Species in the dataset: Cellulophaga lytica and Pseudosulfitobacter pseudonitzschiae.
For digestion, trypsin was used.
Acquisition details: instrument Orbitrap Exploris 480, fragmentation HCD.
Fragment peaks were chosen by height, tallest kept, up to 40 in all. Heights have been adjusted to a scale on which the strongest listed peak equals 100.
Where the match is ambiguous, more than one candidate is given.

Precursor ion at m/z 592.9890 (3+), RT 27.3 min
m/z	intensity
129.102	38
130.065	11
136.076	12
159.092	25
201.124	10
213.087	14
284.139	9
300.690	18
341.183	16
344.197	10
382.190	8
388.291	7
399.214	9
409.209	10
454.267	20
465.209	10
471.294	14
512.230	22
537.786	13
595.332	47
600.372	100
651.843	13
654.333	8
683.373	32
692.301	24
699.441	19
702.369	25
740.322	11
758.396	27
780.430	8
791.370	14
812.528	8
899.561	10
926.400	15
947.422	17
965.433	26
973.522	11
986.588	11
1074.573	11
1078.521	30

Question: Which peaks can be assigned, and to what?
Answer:
* 388.291 = y(3)
* 600.372 = y(5)
* 300.690 = y(5)(2+)
* 699.441 = y(6)
* 812.528 = y(7)
* 899.561 = y(8)
* 986.588 = y(9)
* 692.301 = b(5)
* 791.370 = b(6)
* 965.433 = b(8)
* 1078.521 = b(9)
* 129.102 = y(1)-18
* 947.422 = b(8)-18
* 341.183 = internal PDK
* 454.267 = internal PDKI
* 136.076 = Y immonium

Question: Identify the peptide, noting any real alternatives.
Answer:
  DYREQVSSLVPDKIK - secure, 99%